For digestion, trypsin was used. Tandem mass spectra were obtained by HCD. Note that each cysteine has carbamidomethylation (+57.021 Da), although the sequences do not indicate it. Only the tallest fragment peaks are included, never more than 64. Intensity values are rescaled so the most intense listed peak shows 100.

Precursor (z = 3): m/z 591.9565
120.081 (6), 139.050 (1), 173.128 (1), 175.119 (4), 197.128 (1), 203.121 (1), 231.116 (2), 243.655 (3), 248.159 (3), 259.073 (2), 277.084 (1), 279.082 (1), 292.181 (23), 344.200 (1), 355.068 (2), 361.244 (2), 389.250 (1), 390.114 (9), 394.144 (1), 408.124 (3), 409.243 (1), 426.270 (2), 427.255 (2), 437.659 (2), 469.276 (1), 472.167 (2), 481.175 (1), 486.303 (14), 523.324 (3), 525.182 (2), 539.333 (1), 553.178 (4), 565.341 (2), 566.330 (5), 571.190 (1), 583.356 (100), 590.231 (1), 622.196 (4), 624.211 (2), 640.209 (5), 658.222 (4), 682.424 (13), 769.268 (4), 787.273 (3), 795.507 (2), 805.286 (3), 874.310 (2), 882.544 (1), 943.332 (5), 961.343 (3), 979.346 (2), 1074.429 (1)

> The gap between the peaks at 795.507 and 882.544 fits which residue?
A residue mass of 87.032, that of serine (S), matches the observed gap of 87.037.

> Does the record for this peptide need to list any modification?
Yes, oxidation on M2.

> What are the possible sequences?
{"EM(ox)MYSFSSLVPPTIR": "confident"}

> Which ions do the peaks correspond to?
Imm-F = 120.08, y1 = 175.12, int(VP) = 197.13, y4++ = 243.66, b2-H2O = 259.07, b2 = 277.08, int(M(ox)M) = 279.08, y5++ = 292.18, y3 = 389.25, b3-H2O = 390.11, b3 = 408.12, int(PPTI) = 409.24, y4-NH3 = 469.28, y4 = 486.30, b4-H2O = 553.18, y5-H2O = 565.34, y5-NH3 = 566.33, b4 = 571.19, y5 = 583.36, b5-H2O = 640.21, b5 = 658.22, y6 = 682.42, b6-H2O = 787.27, y7 = 795.51, b6 = 805.29, b7-H2O = 874.31, y8 = 882.54, b8-H2O = 961.34, b8 = 979.35, b9-H2O = 1074.43

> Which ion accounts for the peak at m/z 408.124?
m/z 408.124 is due to b3, that is, the first 3 residues (EMM), charge 1+.

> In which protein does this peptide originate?
Protocadherin alpha-10 (PCDHA10, Q9Y5I2), residues 275 to 289.